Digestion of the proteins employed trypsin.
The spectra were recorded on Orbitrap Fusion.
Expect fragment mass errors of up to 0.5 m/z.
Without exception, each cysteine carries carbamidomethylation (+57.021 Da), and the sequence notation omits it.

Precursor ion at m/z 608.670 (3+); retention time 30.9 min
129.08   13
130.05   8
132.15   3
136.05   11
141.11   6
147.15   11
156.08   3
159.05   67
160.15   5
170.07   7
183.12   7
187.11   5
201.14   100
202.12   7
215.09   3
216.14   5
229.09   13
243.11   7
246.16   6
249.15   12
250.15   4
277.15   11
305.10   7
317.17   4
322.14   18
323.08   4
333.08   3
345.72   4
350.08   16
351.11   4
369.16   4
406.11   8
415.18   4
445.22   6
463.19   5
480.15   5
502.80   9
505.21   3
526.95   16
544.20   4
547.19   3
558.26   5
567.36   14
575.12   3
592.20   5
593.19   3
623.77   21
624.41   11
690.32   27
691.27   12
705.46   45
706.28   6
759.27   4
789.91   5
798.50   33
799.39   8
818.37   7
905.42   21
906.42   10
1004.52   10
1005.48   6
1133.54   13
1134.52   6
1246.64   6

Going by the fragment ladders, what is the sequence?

Precursor neutral mass is 1822.988 Da (m/z 608.670, charge state 3+).

From a start of water plus a proton (19.018), the y ions read from the C-terminal end:
y1 147.15: +128.13 = K/Q
y2 246.16: +99.01 = V
y3 317.17: +71.01 = A
y4 480.15: +162.98 = Y
y6 690.32: +210.17 = a gap (could be L/I + P, in either order)
y7 818.37: +128.05 = K/Q
y8 905.42: +87.05 = S
y9 1004.52: +99.10 = V
y10 1133.54: +129.02 = E
y11 1246.64: +113.10 = L/I
MH+ exceeds the last y ion by 577.36, corresponding to unidentified residues

b series read N-terminus first; origin at a proton (1.007):
b ion 415.18: +414.17 = unidentified residues
b ion 1134.52: +719.34 = unidentified residues

Across the two ladders, b 415.18 to the complement of y 1246.64: 163.18 = Y

The steps fix [gap 414.17]YLEVS(K/Q)[gap 210.17]YAV(K/Q), where a mass stands for residues that they leave open. L stands for leucine or isoleucine, which have the same mass.

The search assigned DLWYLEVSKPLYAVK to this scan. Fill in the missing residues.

414.17 Da is DLW, whose residues add up to 414.190.
210.17 Da is PL, whose residues add up to 210.137.
Total: 1822.987 Da calculated, 1822.988 Da from the precursor.

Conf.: 99%
Marked peaks: y1-H2O 129.08, imm(Y) 136.05, y1 147.15, imm(W) 159.05, a2 201.14, b2 or y2-NH3 229.09, y2 246.16, y3 317.17, y6^2 345.72, b3 415.18, y4-NH3 463.19, y4 480.15, y9^2 502.80, y10-H2O^2 558.26, y10^2 567.36, y11^2 623.77, y6 690.32, y12^2 705.46, y13^2 798.50, y7 818.37, y8 905.42, y8 isotope 906.42, y9 1004.52, y9 isotope 1005.48, y10 1133.54, b9 1134.52, y11 1246.64